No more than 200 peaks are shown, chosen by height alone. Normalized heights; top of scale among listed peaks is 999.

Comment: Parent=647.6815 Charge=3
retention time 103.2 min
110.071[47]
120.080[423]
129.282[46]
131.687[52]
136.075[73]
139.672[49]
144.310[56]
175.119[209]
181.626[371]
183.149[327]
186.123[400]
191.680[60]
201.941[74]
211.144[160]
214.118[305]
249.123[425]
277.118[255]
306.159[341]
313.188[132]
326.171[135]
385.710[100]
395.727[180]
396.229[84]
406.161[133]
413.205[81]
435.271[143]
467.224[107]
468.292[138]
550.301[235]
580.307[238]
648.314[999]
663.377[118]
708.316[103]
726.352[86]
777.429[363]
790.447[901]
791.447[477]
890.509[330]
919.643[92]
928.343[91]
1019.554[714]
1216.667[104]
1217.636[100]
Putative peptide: NVVPIDSPDTLPIIYER
Confidence: fairly confident, 90%
Other contenders: none found
PTMs: none; Precursor error: -1.5 ppm; Matched intensity: 35%; Backbone bonds with an ion: 7 of 16; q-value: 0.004; Cleavage: one end was not made by the enzyme
Assigned peaks: 175.119 -> y1+, 467.224 -> y3+, 580.307 -> y4+, 790.447 -> y6+, 395.727 -> y6++, 1216.667 -> y10+, 214.118 -> b2+, 313.188 -> b3+, 186.123 -> a2+, 326.171 -> internal-PID, 413.205 -> internal-PIDS, 136.075 -> Y immonium, 396.229 -> y6++ iso1, 791.447 -> y6+ iso1

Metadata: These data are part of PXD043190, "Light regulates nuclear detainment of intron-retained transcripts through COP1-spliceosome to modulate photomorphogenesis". Sample origin: Arabidopsis thaliana. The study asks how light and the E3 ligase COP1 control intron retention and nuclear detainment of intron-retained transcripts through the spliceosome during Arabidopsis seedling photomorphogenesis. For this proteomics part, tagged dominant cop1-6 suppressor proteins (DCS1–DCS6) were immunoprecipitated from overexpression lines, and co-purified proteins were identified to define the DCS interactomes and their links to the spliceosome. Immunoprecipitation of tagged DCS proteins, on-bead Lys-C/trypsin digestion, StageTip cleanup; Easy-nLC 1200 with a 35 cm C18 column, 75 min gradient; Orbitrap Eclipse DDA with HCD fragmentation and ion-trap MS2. Experimental condition: genotype: DCS2 overexpression (YFP tag); treatment: immunoprecipitation bait DCS2 (YFP tag). Digestion protease: trypsin. Fragmentation | HCD.